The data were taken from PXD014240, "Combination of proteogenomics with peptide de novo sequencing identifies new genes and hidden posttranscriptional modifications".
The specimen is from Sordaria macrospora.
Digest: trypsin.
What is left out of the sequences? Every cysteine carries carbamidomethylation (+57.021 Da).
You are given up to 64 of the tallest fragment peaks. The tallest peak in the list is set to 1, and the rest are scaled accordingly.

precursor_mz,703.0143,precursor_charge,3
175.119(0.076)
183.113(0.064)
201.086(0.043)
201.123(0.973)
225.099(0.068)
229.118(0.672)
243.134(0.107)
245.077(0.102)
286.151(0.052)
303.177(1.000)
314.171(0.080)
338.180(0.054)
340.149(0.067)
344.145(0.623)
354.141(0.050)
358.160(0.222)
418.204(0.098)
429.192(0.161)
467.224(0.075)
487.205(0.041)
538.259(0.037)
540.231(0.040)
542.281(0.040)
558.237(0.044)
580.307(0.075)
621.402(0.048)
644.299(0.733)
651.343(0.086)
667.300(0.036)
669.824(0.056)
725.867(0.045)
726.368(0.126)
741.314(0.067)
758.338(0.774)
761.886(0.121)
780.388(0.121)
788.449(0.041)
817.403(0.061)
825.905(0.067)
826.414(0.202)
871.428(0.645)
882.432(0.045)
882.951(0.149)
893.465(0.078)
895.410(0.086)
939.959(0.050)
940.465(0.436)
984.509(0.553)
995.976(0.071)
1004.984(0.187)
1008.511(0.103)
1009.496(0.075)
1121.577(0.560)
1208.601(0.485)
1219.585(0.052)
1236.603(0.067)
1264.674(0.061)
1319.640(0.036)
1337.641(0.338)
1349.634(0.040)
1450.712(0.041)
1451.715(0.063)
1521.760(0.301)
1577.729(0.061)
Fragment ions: 175.119: y(1) +R; 303.177: y(2) +Q; 418.204: y(3) +D; 644.299: y(5) +PE; 758.338: y(6) +N; 871.428: y(7) +I; 984.509: y(8) +L; 1121.577: y(9) +H; 1208.601: y(10) +S; 1337.641: y(11) +E; 725.867: y(12)++ +I; 1521.760: y(13) +A; 825.905: y(14)++ +E; 939.959: y(16)++ +DL; 229.118: b(2) +VE; 344.145: b(3) +D; 1236.603: b(11); 286.151: y(2)-NH3; 741.314: y(6)-NH3; 1319.640: y(11)-H2O; 995.976: y(17)-NH3++; 201.123: a(2); 201.086: internal-EA; 225.099: internal-SH; 243.134: internal-LE; 245.077: internal-ED; 314.171: internal-LEA; 338.180: internal-SHL; 340.149: internal-EDL-H2O; 354.141: internal-ESH; 358.160: internal-EDL; 467.224: internal-IESH; 487.205: internal-EDLE
Top hit: VEDLEAIESHLINPEDQR (99%)
Modified residues: none | Molecular formula: C89H143N25O34 | Calculated monoisotopic mass: 2106.0229 Da | Mass error: -0.9 ppm | Share of listed intensity explained: 76% | Bonds covered: 15 of 17 | From protein: NB-ARC domain-containing protein (SMACR_07009, A0A8S8ZT24) | Protein positions: 308-325 | Organism: Sordaria macrospora | Residues whose order the peaks leave open: V1-E2, P14-E15